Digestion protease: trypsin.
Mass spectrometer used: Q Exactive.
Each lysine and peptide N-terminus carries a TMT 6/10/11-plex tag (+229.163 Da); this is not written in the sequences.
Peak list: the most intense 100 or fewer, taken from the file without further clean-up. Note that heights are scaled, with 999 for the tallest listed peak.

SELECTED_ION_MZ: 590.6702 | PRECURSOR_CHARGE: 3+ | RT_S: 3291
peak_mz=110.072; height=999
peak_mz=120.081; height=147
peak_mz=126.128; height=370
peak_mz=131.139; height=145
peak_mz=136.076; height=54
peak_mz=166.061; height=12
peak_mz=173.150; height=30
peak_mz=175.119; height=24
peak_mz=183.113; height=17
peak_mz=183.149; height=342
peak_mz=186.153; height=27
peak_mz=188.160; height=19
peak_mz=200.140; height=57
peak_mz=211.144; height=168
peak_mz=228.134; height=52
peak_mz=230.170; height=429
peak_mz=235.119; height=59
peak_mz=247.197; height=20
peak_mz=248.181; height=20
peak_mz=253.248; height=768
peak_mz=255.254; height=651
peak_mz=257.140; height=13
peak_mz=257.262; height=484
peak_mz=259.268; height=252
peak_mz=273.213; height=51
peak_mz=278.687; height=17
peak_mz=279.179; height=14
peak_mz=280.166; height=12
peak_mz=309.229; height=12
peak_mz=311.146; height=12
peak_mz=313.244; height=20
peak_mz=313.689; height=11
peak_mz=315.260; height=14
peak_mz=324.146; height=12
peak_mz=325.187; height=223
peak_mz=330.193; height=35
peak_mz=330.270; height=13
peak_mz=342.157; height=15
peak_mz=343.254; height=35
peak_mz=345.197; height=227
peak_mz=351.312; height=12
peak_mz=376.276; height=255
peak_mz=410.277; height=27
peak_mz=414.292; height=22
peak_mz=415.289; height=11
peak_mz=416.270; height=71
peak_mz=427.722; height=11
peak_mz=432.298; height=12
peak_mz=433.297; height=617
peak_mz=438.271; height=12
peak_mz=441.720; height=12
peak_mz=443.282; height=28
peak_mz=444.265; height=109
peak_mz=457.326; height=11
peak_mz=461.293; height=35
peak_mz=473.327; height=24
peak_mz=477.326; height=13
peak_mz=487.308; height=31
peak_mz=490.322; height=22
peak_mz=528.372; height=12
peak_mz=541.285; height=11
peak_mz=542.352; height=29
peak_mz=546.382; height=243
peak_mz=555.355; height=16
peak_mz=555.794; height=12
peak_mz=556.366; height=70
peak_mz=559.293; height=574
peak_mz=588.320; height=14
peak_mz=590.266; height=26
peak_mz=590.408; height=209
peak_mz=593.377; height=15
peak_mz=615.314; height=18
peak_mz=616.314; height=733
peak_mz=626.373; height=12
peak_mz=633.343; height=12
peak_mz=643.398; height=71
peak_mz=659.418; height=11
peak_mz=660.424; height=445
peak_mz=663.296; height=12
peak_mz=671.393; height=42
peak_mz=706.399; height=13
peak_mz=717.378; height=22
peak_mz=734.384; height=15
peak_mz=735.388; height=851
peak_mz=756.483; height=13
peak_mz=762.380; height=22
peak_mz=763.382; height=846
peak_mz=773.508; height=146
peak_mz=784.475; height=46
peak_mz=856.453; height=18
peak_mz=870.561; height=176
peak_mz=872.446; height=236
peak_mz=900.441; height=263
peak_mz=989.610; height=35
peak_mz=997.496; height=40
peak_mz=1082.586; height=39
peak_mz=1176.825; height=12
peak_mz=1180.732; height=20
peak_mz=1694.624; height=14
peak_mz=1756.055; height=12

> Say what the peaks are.
* 110.072 = immonium H
* 120.081 = immonium F
* 126.128 = reporter ion
* 131.139 = reporter ion
* 183.149 = internal PL-28
* 200.140 = internal LN-28
* 211.144 = internal PL
* 228.134 = internal LN
* 230.170 = tag ion
* 235.119 = internal HP
* 325.187 = internal PLN
* 342.157 = internal GFH
* 345.197 = b1
* 376.276 = y1
* 415.289 = y2-18
* 416.270 = a2
* 433.297 = y2
* 438.271 = internal PLNI
* 441.720 = b6-18(2+)
* 444.265 = b2
* 528.372 = y3-18
* 541.285 = b3-18
* 546.382 = y3
* 555.794 = b8(2+)
* 559.293 = b3
* 588.320 = a4
* 616.314 = b4
* 643.398 = y4-17
* 660.424 = y4
* 735.388 = a5
* 756.483 = y5-17
* 763.382 = b5
* 773.508 = y5
* 870.561 = y6
* 872.446 = a6
* 900.441 = b6
* 997.496 = b7

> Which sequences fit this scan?
DVDGFHPLNIGK
Certainty: 99%